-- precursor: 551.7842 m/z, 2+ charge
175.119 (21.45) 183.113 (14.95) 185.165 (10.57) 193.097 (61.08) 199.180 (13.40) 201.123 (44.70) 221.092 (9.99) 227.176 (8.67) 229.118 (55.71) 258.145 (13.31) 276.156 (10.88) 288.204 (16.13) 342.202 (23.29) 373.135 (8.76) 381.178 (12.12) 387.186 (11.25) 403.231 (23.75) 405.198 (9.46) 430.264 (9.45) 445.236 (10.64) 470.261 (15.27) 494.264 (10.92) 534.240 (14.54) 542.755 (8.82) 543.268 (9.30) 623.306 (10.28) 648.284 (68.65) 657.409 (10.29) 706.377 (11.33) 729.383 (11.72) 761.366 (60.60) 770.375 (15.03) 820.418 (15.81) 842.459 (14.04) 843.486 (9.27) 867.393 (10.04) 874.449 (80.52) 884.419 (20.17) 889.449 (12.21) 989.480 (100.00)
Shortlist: {"IDLLNEEEK": "99%"}
Mods: none | Precursor error: -1.4 ppm | Intensity explained: 61% | Backbone bonds with an ion: 7 of 8 | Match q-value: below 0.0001 | Neutral mass: 1101.554 Da | Order not shown by the fragments: E8-K9
Interpreted peaks: int(LL-CO) (199.18) | a(2) (201.12) | int(LL) (227.18) | b(2) (229.12) | y(2)-H2O (258.15) | y(2) (276.16) | b(3) (342.20) | int(NEE) (373.14) | y(3)-H2O (387.19) | y(3) (405.20) | int(LLNE) (470.26) | y(4) (534.24) | precursor-NH3++ (543.27) | y(5) (648.28) | y(6) (761.37) | y(7) (874.45) | y(8) (989.48)
Apparently also in the isolation window: GYNFELSM[Oxidation]K (2+, m/z 552.75): b(2) (221.09) | y(3) (381.18) | y(4) (494.26) | y(5) (623.31) | y(6) (770.38) | y(7) (884.42)

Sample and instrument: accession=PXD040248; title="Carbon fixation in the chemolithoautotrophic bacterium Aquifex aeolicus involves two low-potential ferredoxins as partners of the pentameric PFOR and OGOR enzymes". organism=Aquifex aeolicus. Digest: trypsin. Fragment spectra were generated by HCD and measured on Q Exactive.